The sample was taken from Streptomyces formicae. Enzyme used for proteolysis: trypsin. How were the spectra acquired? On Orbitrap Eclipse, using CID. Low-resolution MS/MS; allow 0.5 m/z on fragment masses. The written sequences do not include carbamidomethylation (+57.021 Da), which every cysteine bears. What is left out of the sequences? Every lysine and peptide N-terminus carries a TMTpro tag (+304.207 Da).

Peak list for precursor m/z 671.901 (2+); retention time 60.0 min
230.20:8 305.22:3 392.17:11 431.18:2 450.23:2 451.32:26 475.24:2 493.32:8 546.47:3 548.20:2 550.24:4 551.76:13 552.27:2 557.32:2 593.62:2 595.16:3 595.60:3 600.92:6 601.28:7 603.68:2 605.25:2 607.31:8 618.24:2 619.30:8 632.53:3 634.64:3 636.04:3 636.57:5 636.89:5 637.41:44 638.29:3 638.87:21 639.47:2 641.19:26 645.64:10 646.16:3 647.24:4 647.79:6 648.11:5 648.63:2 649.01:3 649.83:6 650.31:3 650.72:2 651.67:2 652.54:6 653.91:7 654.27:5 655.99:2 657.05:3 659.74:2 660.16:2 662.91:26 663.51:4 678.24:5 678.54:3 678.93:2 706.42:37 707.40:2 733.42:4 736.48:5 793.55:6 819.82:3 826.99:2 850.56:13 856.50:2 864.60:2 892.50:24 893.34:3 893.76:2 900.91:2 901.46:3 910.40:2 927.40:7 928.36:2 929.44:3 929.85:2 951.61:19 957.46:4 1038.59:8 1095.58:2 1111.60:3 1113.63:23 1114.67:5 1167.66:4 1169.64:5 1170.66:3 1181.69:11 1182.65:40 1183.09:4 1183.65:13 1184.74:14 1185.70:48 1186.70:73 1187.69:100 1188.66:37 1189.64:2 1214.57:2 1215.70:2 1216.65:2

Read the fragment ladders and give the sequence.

A precursor at m/z 671.901 with charge 2+ means a neutral mass of 1341.787 Da.

y-ion series, C-terminus onward, starting at 19.018 (water plus a proton):
y1 451.32: +432.30 = K(+304.21)
y2 637.41: +186.09 = W
y3 736.48: +99.07 = V
y4 793.55: +57.07 = G
y5 850.56: +57.01 = G
y6 951.61: +101.05 = T
The last y ion falls 391.18 short of MH+, which corresponds to S with the terminal +304.21

b series, read from the N-terminus, starting from a proton (1.007):
b1 392.17: +391.16 = S with the terminal +304.21
b2 493.32: +101.15 = T
b3 550.24: +56.92 = G
b4 607.31: +57.07 = G
b5 706.42: +99.11 = V
b6 892.50: +186.08 = W
From the end of the b ladder to the whole peptide (MH+, less water): 432.28 = K(+304.21)

Spectrum assigned to STGGVWK (calc. 1341.790 Da).

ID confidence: confident
Peak assignments: 451.32 (y1), 637.41 (y2), 736.48 (y3), 793.55 (y4), 850.56 (y5), 951.61 (y6), 392.17 (b1), 493.32 (b2), 550.24 (b3), 607.31 (b4), 706.42 (b5), 892.50 (b6), 619.30 (y2-H2O), 475.24 (b2-H2O), 662.91 (parent-H2O 2+), 638.29 (y2 isotope), 707.40 (b5 isotope), 893.34 (b6 isotope)